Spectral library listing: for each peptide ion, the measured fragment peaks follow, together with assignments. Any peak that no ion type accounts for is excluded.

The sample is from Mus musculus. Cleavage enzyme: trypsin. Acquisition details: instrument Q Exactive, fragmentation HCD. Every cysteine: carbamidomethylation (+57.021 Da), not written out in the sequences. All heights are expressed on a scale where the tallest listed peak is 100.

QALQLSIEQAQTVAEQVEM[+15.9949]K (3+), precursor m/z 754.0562
1. 101.07 ... 27 a1
2. 102.06 ... 24 immonium E
3. 129.10 ... 83 y1-H2O
4. 130.09 ... 20 y1-NH3
5. 147.11 ... 51 y1
6. 200.10 ... 44 b2
7. 212.10 ... 25 y3++
8. 283.14 ... 27 AQT-H2O internal
9. 294.15 ... 43 y2
10. 296.16 ... 21 b3-NH3
11. 301.15 ... 19 AQT internal
12. 313.19 ... 39 b3
13. 405.18 ... 21 y3-H2O
14. 423.19 ... 33 y3
15. 424.22 ... 29 b4-NH3
16. 522.26 ... 22 y4
17. 537.31 ... 30 b5-NH3
18. 623.35 ... 32 b6-H2O
19. 624.34 ... 34 b6-NH3
20. 641.36 ... 22 b6
21. 736.44 ... 23 b7-H2O
22. 779.36 ... 27 y6
23. 850.40 ... 100 y7
24. 949.47 ... 35 y8
25. 1050.51 ... 44 y9
Match probability: 99%

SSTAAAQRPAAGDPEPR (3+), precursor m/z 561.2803
1. 129.07 ... 10 AG internal
2. 143.08 ... 8 AA internal
3. 145.10 ... 12 TA-CO internal
4. 147.08 ... 13 a2
5. 173.09 ... 8 TA internal
6. 175.07 ... 10 b2
7. 255.14 ... 7 y2-NH3
8. 258.11 ... 14 b3-H2O
9. 272.17 ... 64 y2
10. 498.27 ... 100 y4
11. 597.30 ... 8 y11++
12. 632.82 ... 22 y12++
13. 668.34 ... 27 y13++
14. 703.86 ... 38 y14++
15. 754.39 ... 9 y15++
16. 909.45 ... 27 y9
Match probability: 99%